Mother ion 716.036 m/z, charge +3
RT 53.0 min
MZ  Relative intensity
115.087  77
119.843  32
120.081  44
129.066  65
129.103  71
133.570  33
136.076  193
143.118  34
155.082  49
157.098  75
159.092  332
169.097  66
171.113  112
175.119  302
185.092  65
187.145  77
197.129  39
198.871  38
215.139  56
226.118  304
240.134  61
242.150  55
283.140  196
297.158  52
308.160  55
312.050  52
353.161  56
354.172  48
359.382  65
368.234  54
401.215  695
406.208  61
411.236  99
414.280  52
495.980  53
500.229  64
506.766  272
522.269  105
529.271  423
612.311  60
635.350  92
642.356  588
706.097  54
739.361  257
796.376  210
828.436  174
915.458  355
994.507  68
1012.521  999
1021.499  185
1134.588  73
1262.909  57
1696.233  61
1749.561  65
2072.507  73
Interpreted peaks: internal-GA at 129.066 | a2 at 143.118 | internal-GP at 155.082 | internal-PS-CO at 157.098 | immonium W at 159.092 | internal-PA at 169.097 | b2 at 171.113 | y1 at 175.119 | internal-PS at 185.092 | internal-PQ at 226.118 | internal-PAA at 240.134 | b3 at 242.150 | internal-GPQ at 283.140 | internal-PAAG at 297.158 | y3 at 401.215 | y6-NH3(2+) at 406.208 | b5 at 500.229 | y8(2+) at 506.766 | internal-PAAGPQ at 522.269 | y4 at 529.271 | internal-PSWLQ at 612.311 | y5 at 642.356 | b8 at 739.361 | b9 at 796.376 | y6 at 828.436 | y7 at 915.458 | y8-H2O at 994.507 | y8 at 1012.521 | b11 at 1021.499 | b12 at 1134.588
Assignment: LGAEEPAAGPQLPSWLQPER
Confidence: very strong
Calculated monoisotopic mass: 2145.0855 Da; Explained intensity: 80%; Bonds covered: 13 of 19; From protein: Protein Mis18-beta (OIP5, O43482); Species: Homo sapiens; Neutral mass: 2145.086 Da

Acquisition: This sample is of Homo sapiens origin. The spectra were recorded with HCD fragmentation.